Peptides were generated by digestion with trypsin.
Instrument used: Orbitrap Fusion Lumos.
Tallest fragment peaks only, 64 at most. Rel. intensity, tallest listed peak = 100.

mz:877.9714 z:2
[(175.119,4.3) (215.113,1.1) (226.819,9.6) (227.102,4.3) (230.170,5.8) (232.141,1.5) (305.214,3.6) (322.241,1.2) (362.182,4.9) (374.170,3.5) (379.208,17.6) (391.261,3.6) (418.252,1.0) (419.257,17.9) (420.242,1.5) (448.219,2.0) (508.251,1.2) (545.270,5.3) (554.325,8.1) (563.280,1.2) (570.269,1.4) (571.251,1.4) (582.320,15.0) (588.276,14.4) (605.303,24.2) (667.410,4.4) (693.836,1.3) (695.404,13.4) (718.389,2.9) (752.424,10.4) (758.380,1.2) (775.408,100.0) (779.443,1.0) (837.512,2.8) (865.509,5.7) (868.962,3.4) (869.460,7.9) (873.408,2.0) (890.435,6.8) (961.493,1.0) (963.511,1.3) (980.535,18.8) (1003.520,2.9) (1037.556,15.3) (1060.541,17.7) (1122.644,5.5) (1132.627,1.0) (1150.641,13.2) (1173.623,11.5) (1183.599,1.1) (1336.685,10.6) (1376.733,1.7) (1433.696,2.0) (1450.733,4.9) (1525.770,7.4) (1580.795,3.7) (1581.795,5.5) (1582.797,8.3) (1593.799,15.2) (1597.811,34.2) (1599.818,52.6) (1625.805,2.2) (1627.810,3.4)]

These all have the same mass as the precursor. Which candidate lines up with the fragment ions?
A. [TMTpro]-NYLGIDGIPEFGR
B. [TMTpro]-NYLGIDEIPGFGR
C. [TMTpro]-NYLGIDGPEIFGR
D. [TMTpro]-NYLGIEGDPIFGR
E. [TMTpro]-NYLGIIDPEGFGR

Answer A: [TMTpro]-NYLGIDGIPEFGR. The b and y ions that match come to 21 for A, 16 for B, 18 for C, 14 for D and 14 for E.

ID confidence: 99%
Identified fragments: 175.119 y1 | 232.141 y2 | 379.208 y3 | 508.251 y4 | 605.303 y5 | 718.389 y6 | 775.408 y7 | 890.435 y8 | 1003.520 y9 | 1060.541 y10 | 1173.623 y11 | 1336.685 y12 | 419.257 b1 | 582.320 b2 | 695.404 b3 | 752.424 b4 | 865.509 b5 | 980.535 b6 | 1037.556 b7 | 1150.641 b8 | 1376.733 b10 | 215.113 y2-NH3 | 362.182 y3-NH3 | 588.276 y5-NH3 | 758.380 y7-NH3 | 873.408 y8-NH3 | 963.511 b6-NH3 | 1132.627 b8-H2O | 391.261 a1 | 554.325 a2 | 667.410 a3 | 837.512 a5 | 1122.644 a8 | 868.962 p-H2O 2+ | 869.460 p-NH3 2+ | 227.102 int PE | 374.170 int PEF | 305.214 intact tag